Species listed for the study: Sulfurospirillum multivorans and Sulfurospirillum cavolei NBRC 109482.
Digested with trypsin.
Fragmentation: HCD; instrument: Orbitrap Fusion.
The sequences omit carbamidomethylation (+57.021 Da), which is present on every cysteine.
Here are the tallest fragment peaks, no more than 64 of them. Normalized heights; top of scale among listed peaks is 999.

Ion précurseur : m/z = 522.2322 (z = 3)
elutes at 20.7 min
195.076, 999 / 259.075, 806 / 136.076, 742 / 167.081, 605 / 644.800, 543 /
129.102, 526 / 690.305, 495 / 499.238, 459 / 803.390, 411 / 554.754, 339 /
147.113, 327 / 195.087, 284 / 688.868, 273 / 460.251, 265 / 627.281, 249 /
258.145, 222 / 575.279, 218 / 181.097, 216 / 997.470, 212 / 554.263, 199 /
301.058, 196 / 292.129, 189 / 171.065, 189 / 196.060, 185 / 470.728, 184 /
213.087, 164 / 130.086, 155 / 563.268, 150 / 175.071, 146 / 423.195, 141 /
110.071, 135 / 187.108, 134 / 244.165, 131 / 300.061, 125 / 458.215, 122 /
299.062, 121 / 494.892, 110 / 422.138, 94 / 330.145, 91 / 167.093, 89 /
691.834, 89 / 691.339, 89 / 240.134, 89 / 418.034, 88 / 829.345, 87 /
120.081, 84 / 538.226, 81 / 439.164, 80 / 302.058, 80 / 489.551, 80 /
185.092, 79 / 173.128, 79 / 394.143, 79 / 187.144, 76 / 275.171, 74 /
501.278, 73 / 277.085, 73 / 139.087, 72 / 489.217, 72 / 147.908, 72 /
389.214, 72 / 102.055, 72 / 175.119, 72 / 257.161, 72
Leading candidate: EM[+15.9949]YQGHIDDANQK
Confidence: 90%
Calculated monoisotopic mass: 1563.6624 Da
Share of listed intensity explained: 58%
Bonds covered: 11 of 12
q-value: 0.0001
Observed mass: 1563.675 Da
Stretches of unproven order: E1-M2
What each peak is:
y1	147.113
y2	275.171
y3	389.214
y4	460.251
y5	575.279
y6	690.305
y7	803.390
y8²⁺	470.728
y9	997.470
y9²⁺	499.238
y10²⁺	563.268
y11²⁺	644.800
b2	277.085
y1-H2O	129.102
y1-NH3	130.086
y2-H2O	257.161
y2-NH3	258.145
y10-H2O²⁺	554.263
y10-NH3²⁺	554.754
b2-CH4SO	213.087
b2-H2O	259.075
b3-H2O	422.138
a1	102.055
GH-CO internal	167.093
GH internal	195.087
YQ internal	292.129
M[+15.9949]YQ internal	439.164
imm H	110.071
imm Y	136.076